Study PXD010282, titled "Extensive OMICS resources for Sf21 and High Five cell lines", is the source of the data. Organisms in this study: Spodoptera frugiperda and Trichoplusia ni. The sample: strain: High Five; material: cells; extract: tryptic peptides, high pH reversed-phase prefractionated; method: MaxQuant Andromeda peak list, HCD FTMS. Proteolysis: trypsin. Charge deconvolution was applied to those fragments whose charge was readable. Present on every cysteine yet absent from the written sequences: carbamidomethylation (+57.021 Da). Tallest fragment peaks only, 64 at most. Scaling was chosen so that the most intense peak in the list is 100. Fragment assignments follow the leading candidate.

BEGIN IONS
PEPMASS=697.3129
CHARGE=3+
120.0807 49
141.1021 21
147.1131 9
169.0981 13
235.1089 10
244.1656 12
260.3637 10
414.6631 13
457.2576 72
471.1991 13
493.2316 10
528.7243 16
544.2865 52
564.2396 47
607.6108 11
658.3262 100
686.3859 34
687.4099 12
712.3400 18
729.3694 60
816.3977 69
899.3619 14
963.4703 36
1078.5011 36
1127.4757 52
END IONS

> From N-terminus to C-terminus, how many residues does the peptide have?
It has 19 residues.

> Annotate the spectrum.
imm F	120.08
a2	141.10
b2	169.10
internal FS	235.11
y4	457.26
y5	544.29
b10^2+	564.24
y6	658.33
y7-NH3	712.34
y7	729.37
y8	816.40
b8	899.36
y9	963.47
y10	1078.50
b10	1127.48

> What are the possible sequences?
1) APTTDHM(ox)EIDFSANSPANR: high

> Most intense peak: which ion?
m/z 658.3262 is due to y6, that is, the last 6 residues (NSPANR), charge 1+.

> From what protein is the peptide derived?
Insulin receptor substrate 1 (LOC113497656, A0A7E5VXQ7, Trichoplusia ni), residues 589 to 607.